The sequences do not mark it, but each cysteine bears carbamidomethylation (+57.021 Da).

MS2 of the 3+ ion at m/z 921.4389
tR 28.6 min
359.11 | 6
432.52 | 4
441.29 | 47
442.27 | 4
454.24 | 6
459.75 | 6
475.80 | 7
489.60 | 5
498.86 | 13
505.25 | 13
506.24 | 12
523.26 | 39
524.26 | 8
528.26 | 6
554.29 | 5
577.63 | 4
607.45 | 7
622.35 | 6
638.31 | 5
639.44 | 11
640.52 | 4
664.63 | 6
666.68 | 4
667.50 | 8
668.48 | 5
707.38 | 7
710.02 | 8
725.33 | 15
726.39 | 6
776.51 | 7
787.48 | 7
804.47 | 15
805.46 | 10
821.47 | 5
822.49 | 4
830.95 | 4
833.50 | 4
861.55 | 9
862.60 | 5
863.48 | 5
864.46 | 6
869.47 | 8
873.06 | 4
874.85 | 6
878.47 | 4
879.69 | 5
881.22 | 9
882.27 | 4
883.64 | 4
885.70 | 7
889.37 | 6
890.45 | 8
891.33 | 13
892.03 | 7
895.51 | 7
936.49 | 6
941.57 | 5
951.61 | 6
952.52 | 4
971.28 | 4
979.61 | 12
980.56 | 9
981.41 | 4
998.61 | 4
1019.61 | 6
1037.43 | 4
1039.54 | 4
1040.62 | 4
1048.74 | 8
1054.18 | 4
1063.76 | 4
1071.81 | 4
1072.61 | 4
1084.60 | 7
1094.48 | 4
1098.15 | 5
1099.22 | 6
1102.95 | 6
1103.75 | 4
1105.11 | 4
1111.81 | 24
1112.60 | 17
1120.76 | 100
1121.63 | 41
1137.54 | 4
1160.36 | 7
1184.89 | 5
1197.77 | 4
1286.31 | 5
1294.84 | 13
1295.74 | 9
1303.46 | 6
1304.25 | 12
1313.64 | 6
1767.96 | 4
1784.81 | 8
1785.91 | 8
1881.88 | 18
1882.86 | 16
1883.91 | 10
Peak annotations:
mz,ion
523.26,y4
638.31,y5
725.33,y6
881.22,y7
441.29,y7(2+)
498.86,y8(2+)
830.95,y15(2+)
951.61,y18(2+)
1048.74,y20(2+)
1105.11,y21(2+)
1197.77,y23(2+)
869.47,y25(3+)
554.29,b5
667.50,b6
804.47,b7
861.55,b8
459.75,b9(2+)
1881.88,b19
941.57,b19(2+)
1019.61,b20(2+)
1120.76,b22(2+)
505.25,y4-H2O
998.61,b10-NH3
1084.60,b11-H2O
1111.81,b22-H2O(2+)
639.44,a6
776.51,a7
890.45,a9
1294.84,b25(2+) or y25-H2O(2+)
524.26,y4 M+1
668.48,b6 M+1
726.39,y6 M+1
805.46,b7 M+1
862.60,b8 M+1
882.27,y7 M+1
1882.86,b19 M+1
Possible peptides: {"RVLGQLHGGPSSCSATGTN(+0.98)RSDQYGR": 0.99}
Modifications: deamidation on N19 | Calculated monoisotopic mass: 2761.2950 Da | Error: -0.1 ppm | Protein match: Protease 1 (P15636) | Position in protein: 409-434 | Neutral mass: 2761.295 Da | Order not fixed by the main ion series: V2-L3, G4-Q5, P10-S11, S12-T18, Q23-R26

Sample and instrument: Sample origin: Homo sapiens. Sample conditions: extract: chromatin immunoprecipitation, on-bead tryptic digest. The proteins underwent trypsin digestion. Instrument: LTQ Orbitrap Velos (fragmentation by CID). Low-resolution MS/MS; allow 0.5 m/z on fragment masses.